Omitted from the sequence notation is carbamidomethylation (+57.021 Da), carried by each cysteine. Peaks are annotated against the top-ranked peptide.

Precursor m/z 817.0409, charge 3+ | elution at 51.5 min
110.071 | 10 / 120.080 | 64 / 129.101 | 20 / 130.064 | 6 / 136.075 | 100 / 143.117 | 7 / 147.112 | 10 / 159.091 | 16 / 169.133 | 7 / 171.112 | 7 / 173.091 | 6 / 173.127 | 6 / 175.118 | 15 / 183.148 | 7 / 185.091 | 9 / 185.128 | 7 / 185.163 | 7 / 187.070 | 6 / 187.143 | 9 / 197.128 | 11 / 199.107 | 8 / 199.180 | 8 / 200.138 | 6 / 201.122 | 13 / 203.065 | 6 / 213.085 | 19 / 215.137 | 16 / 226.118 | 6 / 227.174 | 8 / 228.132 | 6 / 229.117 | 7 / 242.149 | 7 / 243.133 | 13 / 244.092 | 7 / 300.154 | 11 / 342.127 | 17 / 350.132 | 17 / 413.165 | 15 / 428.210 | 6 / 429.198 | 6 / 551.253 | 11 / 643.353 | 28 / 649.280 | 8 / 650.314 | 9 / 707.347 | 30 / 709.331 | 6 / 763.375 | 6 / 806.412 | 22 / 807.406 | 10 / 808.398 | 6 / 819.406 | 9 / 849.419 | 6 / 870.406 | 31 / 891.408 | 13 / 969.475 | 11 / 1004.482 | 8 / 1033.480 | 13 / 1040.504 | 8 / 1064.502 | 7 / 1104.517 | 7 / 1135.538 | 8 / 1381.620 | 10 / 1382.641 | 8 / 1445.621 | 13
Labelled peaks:
136.075 → imm(Y)
120.080 → imm(F)
870.406 → y7
707.347 → y6
643.353 → y6-CH4SO
806.412 → y7-CH4SO
213.085 → int PD
350.132 → b3
342.127 → int PDE
215.137 → int EL-CO
175.118 → y1
413.165 → int PDEA
891.408 → b8
1033.480 → y8
243.133 → int EL
1445.621 → y12
969.475 → y8-CH4SO
300.154 → int LGE
551.253 → y4
650.314 → y5
185.091 → int PD-CO
1040.504 → y9-CH4SO
649.280 → b6
1004.482 → b9
1104.517 → y9
171.112 → int LG
143.117 → int LG-CO
228.132 → int VQ
200.138 → int VQ-CO
203.065 → b2
187.070 → int GE
429.198 → int GELE
Interpretation: SDFLGELEIPDEAYYGVQTM(+15.99)R 0.99
Monoisotopic mass: 2448.1155 Da | Precursor mass error: -6.0 ppm | Backbone bonds with an ion: 12 of 20 | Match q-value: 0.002 | Neutral mass: 2448.101 Da | Peptide ends: one end was not made by the enzyme | Order not fixed by the main ion series: S1-D2, L4-E6, L7-E8, P10-E12, Q18-M20

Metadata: Recorded for this sample: organism: human gut metagenome; material: feces (ex vivo cultured gut microbiota). Proteolysis was carried out with trypsin. Tandem mass spectra were obtained on Orbitrap Exploris 480 by means of HCD fragmentation.